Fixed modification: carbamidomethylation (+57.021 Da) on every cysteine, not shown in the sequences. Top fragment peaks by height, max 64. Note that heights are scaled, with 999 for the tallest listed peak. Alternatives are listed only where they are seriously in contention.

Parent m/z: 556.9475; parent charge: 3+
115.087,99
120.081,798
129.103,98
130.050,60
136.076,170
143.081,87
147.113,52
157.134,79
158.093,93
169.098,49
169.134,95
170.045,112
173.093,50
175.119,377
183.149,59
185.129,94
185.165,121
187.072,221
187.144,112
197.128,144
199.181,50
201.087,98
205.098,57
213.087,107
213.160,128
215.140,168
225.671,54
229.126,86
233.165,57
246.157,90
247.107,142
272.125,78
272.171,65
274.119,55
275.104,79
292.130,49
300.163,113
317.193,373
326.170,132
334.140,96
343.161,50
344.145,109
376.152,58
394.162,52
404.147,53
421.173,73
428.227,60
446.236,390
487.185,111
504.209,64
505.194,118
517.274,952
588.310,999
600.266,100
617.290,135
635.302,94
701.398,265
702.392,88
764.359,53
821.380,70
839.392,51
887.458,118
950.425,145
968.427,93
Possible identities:
1. QYETLFGELAAEAAR, probability 99%
Formula: C74H113N19O25
Mass error: +3.1 ppm
Share of listed intensity explained: 80%
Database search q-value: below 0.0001
Precursor neutral mass: 1667.821 Da
Assigned peaks: int AA-28 115.087, imm. F 120.081, imm. Y 136.076, int AA 143.081, int LA-28 157.134, y(1)-17 158.093, int AE-28 173.093, y(1) 175.119, int LA 185.129, int GE 187.072, int TL-28 187.144, int TL-18 197.128, int AE 201.087, int FG 205.098, int TL 215.140, y(2)-17 229.126, y(2) 246.157, int AAE 272.125, b(2)-18 274.119, b(2)-17 275.104, b(2) 292.130, y(3) 317.193, int FGE 334.140, int AAEA 343.161, int YET-18 376.152, int YET 394.162, b(3)-17 404.147, b(3) 421.173, y(4)-18 428.227, y(4) 446.236, b(4)-18 504.209, b(4)-17 505.194, y(5) 517.274, y(6) 588.310, b(5)-18 617.290, b(5) 635.302, y(7) 701.398, b(6)-18 764.359, b(7)-18 821.380, b(7) 839.392, y(9) 887.458, b(8)-18 950.425, b(8) 968.427

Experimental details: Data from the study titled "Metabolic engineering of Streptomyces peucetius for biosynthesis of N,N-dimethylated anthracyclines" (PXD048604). Sample source (organism): Streptomyces peucetius subsp. caesius. For digestion, trypsin was used. Tandem mass spectra were obtained on Q Exactive HF by means of HCD fragmentation.